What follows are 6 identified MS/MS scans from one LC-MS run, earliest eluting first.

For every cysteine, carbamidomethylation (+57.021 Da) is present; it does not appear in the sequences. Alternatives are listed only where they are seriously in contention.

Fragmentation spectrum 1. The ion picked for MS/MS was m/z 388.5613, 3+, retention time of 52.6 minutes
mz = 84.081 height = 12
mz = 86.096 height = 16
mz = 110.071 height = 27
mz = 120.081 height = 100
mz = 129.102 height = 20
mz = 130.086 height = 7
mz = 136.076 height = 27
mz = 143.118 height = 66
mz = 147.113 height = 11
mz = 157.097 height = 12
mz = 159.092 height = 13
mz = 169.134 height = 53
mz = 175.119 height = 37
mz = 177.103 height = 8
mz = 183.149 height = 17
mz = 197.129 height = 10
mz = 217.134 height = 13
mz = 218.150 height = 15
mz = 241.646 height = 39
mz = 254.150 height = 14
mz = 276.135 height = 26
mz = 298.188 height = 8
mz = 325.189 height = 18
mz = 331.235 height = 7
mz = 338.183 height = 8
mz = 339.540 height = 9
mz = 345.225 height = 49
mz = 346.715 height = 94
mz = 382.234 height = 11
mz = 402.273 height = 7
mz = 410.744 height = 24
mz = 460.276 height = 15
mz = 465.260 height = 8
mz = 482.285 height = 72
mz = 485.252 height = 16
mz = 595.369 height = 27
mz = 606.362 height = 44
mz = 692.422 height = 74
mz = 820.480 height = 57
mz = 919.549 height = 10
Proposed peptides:
1) FPVGAPLHGIR, probability 0.99
Formula: C55H86N16O12 | Error: +0.8 ppm
Peak identities:
imm. L/I 86.096
imm. H 110.071
imm. F 120.081
int(VG-CO) 129.102
int(VG) 157.097
int(PV-CO) 169.134
y1 175.119
int(PV) 197.129
a2 217.134
y4(2+) 241.646
int(PVG) 254.150
y5(2+) 298.188
int(PVGA) 325.189
y10(3+) 339.540
y3 345.225
y6(2+) 346.715
y7(2+) 382.234
y8(2+) 410.744
y9(2+) 460.276
y4-NH3 465.260
y4 482.285
y5 595.369
y6 692.422
y8 820.480
y9 919.549

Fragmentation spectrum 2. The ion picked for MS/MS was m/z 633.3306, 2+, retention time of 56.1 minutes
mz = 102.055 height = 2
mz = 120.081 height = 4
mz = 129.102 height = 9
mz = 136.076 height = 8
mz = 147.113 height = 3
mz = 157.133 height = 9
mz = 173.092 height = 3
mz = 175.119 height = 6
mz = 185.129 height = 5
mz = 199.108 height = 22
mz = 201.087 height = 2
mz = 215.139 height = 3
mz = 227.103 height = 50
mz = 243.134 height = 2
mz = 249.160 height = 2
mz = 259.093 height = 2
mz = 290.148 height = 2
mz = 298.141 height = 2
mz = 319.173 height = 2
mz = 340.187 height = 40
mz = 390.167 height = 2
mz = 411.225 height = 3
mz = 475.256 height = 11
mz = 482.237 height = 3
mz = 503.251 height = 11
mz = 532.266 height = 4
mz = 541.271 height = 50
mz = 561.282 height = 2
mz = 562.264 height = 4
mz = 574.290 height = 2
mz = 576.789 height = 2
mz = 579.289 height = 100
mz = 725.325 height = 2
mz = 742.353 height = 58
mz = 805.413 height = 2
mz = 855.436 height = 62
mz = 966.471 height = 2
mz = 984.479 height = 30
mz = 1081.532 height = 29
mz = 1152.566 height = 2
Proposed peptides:
1) IAPELYPYGSR, probability 0.99
Formula: C59H88N14O17 | Error: +1.2 ppm
Peak identities:
imm. E 102.055
imm. Y 136.076
a2 157.133
y1 175.119
b2 185.129
int(PE-CO) 199.108
int(EL-CO) 215.139
int(PE) 227.103
int(EL) 243.134
y5(2+) 290.148
int(APE) 298.141
y3 319.173
int(PEL) 340.187
b4 411.225
y4 482.237
int(PELY) 503.251
y9-H2O(2+) 532.266
y9(2+) 541.271
y5-H2O 561.282
y5-NH3 562.264
y10(2+) 576.789
y5 579.289
y6-NH3 725.325
y6 742.353
y7 855.436
y8-H2O 966.471
y8 984.479
y9 1081.532
y10 1152.566

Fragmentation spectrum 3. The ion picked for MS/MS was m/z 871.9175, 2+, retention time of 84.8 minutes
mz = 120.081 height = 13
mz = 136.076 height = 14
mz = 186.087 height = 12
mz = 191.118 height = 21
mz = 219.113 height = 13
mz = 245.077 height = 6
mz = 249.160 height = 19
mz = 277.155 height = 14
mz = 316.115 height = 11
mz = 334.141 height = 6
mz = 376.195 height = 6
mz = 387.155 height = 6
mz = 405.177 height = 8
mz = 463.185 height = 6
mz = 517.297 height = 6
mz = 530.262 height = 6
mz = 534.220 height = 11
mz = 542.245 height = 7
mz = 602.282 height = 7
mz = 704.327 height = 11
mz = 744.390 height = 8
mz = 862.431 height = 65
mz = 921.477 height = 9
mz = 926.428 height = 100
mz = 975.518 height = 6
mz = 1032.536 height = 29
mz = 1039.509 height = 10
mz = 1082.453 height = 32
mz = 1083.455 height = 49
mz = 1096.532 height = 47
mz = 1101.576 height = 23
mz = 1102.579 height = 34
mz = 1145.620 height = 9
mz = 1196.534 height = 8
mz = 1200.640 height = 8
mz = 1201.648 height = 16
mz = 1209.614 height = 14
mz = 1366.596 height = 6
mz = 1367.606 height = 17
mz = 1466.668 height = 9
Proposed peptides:
1) AFADEIGIPFM(ox)ETSAK, probability 0.90
Formula: C78H119N17O26S | Error: -1.6 ppm
Peak identities:
imm. F 120.081
a2 191.118
b2 219.113
int(ADE) 316.115
int(FAD) 334.141
b4 405.177
int(FADE) 463.185
b5 534.220
b7 704.327
y8-CH4SO 862.431
y8 926.428
y9-CH4SO 975.518
y10-CH4SO 1032.536
y9 1039.509
y10 1096.532
y11-CH4SO 1145.620
y11 1209.614

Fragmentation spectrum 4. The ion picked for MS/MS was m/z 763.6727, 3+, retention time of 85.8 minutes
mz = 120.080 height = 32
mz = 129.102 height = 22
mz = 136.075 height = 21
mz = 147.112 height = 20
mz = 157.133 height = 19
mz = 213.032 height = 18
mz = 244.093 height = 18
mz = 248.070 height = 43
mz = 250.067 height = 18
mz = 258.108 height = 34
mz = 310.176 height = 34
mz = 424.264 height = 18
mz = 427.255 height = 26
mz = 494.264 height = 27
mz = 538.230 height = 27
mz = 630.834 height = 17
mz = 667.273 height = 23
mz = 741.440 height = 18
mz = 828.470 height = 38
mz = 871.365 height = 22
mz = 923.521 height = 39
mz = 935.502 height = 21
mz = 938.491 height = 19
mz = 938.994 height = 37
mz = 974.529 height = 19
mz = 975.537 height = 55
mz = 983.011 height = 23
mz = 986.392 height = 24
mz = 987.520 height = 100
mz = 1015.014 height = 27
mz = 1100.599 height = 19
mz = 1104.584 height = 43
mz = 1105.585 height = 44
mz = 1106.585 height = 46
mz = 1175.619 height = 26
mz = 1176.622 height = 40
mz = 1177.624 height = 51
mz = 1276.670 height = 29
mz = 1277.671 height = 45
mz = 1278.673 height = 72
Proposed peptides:
1) DQTLNQLLTEM(ox)DGFESEM(ox)R, probability 0.90
Formula: C93H149N25O38S2 | Error: +1.1 ppm
Peak identities:
imm. F 120.080
b2 244.093
y4 538.230
y5 667.273
y7 871.365
y8 986.392

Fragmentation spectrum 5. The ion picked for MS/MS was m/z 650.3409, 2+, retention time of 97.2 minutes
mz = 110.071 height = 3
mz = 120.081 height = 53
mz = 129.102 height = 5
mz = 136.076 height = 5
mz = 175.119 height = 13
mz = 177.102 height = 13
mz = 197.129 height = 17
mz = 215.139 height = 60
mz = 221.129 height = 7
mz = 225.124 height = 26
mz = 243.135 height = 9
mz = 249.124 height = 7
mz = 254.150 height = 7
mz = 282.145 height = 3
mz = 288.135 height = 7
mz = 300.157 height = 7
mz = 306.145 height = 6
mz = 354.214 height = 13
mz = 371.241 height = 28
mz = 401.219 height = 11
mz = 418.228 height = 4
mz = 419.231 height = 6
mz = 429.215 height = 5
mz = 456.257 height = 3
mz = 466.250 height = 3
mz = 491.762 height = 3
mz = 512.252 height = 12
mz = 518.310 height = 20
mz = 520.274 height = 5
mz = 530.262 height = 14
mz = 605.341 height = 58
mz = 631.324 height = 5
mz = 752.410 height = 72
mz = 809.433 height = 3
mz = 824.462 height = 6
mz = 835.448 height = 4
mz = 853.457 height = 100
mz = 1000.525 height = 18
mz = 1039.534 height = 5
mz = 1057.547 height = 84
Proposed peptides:
1) ELGFTFSFPVR, probability 0.99
Formula: C63H90N14O16 | Error: +1.0 ppm
Peak identities:
imm. F 120.081
y1 175.119
int(PV) 197.129
a2 215.139
int(FT-CO) 221.129
b2-H2O 225.124
b2 243.135
int(FT) 249.124
b3-H2O 282.145
int(GFT-H2O) 288.135
b3 300.157
int(GFT) 306.145
y3-NH3 354.214
y3 371.241
y7-H2O(2+) 418.228
int(LGFT) 419.231
b4-H2O 429.215
y8-H2O(2+) 491.762
y4 518.310
y9-H2O(2+) 520.274
b5-H2O 530.262
y5 605.341
y6 752.410
y7-H2O 835.448
y7 853.457
y8 1000.525
y9-H2O 1039.534
y9 1057.547

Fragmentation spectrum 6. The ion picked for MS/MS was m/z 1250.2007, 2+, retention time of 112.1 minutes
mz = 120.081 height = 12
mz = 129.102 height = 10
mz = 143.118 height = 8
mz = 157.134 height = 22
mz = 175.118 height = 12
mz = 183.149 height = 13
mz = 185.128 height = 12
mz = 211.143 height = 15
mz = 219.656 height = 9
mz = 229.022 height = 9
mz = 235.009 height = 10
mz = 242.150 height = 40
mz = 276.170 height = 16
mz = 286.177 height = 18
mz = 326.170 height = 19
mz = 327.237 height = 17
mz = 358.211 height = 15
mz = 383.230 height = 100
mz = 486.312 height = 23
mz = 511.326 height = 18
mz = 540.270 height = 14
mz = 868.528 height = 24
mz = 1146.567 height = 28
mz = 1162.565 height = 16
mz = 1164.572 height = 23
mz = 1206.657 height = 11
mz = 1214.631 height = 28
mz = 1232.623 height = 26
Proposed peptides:
1) AIGLPIDVDSIYNLFPLFKPPGL, probability 0.90
Formula: C122H187N25O31 | Error: +1.7 ppm
Peak identities:
imm. F 120.081
a2 157.134
int(LP-CO) 183.149
b2 185.128
int(LP) 211.143
b3 242.150
int(FK) 276.170
y3 286.177
int(PID) 326.170
int(LFP) 358.211
y4 383.230
y5 511.326
int(PIDVD) 540.270
y8 868.528

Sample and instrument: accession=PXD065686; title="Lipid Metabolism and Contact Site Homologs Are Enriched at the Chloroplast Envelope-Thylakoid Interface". The sample analysed here came from Lathyrus oleraceus. The study asks how lipids move from the chloroplast envelope to the thylakoid membrane, testing for direct membrane contacts. Pea chloroplast membranes were split into inner envelope and thylakoid fractions and then separated on continuous sucrose gradients. Serial gradient fractions were profiled by proteomics to find proteins enriched in an intermediate-density membrane population. Pea chloroplasts were lysed, and membranes were separated on discontinuous then continuous sucrose gradients. Fractions were TCA-precipitated, gel-loaded and digested in-gel with trypsin. Peptides were run by nano-LC-MS/MS on a CSH C18 column with an Orbitrap Eclipse and searched with Mascot. Sample details: material: chloroplast membrane fraction; extract: sucrose gradient membrane fraction, in-gel tryptic digest. The protein sample was treated with trypsin for digestion. The peptides were measured on Orbitrap Eclipse.